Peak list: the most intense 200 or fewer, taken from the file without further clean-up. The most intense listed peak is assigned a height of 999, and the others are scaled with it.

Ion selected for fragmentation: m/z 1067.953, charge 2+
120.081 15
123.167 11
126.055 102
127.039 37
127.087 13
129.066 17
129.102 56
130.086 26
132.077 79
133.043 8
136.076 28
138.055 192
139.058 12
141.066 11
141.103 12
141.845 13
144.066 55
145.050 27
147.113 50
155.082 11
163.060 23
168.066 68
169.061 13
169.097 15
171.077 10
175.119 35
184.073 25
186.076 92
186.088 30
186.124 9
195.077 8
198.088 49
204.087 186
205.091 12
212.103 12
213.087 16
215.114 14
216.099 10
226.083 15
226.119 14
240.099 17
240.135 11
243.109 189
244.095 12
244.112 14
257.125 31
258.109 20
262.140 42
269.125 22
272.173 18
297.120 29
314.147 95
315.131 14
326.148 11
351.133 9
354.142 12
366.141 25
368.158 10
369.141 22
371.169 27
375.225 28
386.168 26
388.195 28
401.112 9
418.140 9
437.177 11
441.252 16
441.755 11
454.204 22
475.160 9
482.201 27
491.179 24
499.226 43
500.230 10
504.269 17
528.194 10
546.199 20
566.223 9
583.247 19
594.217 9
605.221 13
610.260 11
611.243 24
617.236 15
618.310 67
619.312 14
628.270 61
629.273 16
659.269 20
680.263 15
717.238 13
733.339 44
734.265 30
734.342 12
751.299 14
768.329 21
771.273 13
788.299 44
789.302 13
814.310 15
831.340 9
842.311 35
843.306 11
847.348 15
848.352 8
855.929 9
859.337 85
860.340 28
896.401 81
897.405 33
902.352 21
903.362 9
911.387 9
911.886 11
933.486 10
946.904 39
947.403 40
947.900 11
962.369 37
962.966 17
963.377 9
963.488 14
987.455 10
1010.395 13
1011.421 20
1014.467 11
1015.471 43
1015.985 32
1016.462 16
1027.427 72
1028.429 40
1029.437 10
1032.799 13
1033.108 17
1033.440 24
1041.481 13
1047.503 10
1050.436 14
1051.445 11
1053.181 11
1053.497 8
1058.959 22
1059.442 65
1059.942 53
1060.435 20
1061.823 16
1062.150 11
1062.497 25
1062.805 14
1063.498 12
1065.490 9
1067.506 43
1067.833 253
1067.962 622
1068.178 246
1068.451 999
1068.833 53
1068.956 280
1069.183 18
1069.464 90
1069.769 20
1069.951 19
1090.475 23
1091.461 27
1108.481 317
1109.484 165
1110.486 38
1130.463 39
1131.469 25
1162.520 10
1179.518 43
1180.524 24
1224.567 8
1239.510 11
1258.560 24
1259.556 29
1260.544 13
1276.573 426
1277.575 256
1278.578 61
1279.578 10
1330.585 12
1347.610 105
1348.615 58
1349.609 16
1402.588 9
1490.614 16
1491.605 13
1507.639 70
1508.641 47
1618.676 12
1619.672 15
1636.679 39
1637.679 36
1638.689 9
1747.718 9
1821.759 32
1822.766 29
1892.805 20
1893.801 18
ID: [Carbamidomethyl]-GQAGQEC[Carbamidomethyl]APAPDYDNELDK
P(correct): 50%
Observed mass: 2133.891 Da
Peak assignments: internal AG at 129.066 | y1-18 at 129.102 | y1-17 at 130.086 | immonium C(cam) at 133.043 | immonium Y at 136.076 | internal AP-28 at 141.103 | y1 at 147.113 | internal AP at 169.097 | internal GQ at 186.088 | internal PD at 213.087 | a2 at 215.114 | internal NE-28 at 216.099 | b2-17 at 226.083 | internal QE-18 at 240.099 | internal APA at 240.135 | b2 at 243.109 | internal NE at 244.095 | b2 iso1 at 244.112 | internal QAG at 257.125 | internal QE at 258.109 | y2 at 262.140 | b3-17 at 297.120 | b3 at 314.147 | internal GQE at 315.131 | b4-17 at 354.142 | b4 at 371.169 | y3 at 375.225 | internal AGQE at 386.168 | internal QEC[Carbamidomethyl] at 418.140 | internal GQEC[Carbamidomethyl] at 475.160 | b5-17 at 482.201 | internal PDYD at 491.179 | b5 at 499.226 | b5 iso1 at 500.230 | y4 at 504.269 | internal PDYDN at 605.221 | b6-18 at 610.260 | b6-17 at 611.243 | y5 at 618.310 | y5 iso1 at 619.312 | b6 at 628.270 | b6 iso1 at 629.273 | internal PAPDYD at 659.269 | y6 at 733.339 | internal PDYDNE at 734.265 | y6 iso1 at 734.342 | b7-17 at 771.273 | b7 at 788.299 | b7 iso1 at 789.302 | a8 at 831.340 | b8-17 at 842.311 | b8 at 859.337 | b8 iso1 at 860.340 | y7 at 896.401 | y7 iso1 at 897.405 | y16^2+ at 911.387 | y16^2+ iso1 at 911.886 | y17^2+ at 946.904 | y17^2+ iso1 at 947.403 | y17^2+ iso2 at 947.900 | b10-17 at 1010.395 | y8 at 1011.421 | b10 at 1027.427 | b10 iso1 at 1028.429 | b10 iso2 at 1029.437 | precursor-18^2+ at 1058.959 | precursor-17^2+ at 1059.442 | precursor-17^2+ iso1 at 1059.942 | precursor-17^2+ iso2 at 1060.435 | precursor^2+ at 1067.962 | y9-18 at 1090.475 | y9-17 at 1091.461 | y9 at 1108.481 | y9 iso1 at 1109.484 | y9 iso2 at 1110.486 | y10 at 1179.518 | y10 iso1 at 1180.524 | b12 at 1239.510 | y11-18 at 1258.560 | y11-17 at 1259.556 | y11 at 1276.573 | y11 iso1 at 1277.575 | y11 iso2 at 1278.578 | y11 iso3 at 1279.578 | y12-17 at 1330.585 | y12 at 1347.610 | y12 iso1 at 1348.615 | y12 iso2 at 1349.609 | y13-17 at 1490.614 | y13-17 iso1 at 1491.605 | y13 at 1507.639 | y13 iso1 at 1508.641 | y14-18 at 1618.676 | y14-18 iso1 at 1619.672 | y14 at 1636.679 | y14 iso1 at 1637.679 | y14 iso2 at 1638.689 | y15-17 at 1747.718 | y16 at 1821.759 | y16 iso1 at 1822.766 | y17 at 1892.805 | y17 iso1 at 1893.801

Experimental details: Species of origin: Bombyx mori. Sample conditions: extract: HILIC glycopeptide enrichment, trypsin in-solution digest. Cleavage enzyme: trypsin. MS/MS on Q Exactive HF, fragmentation by HCD.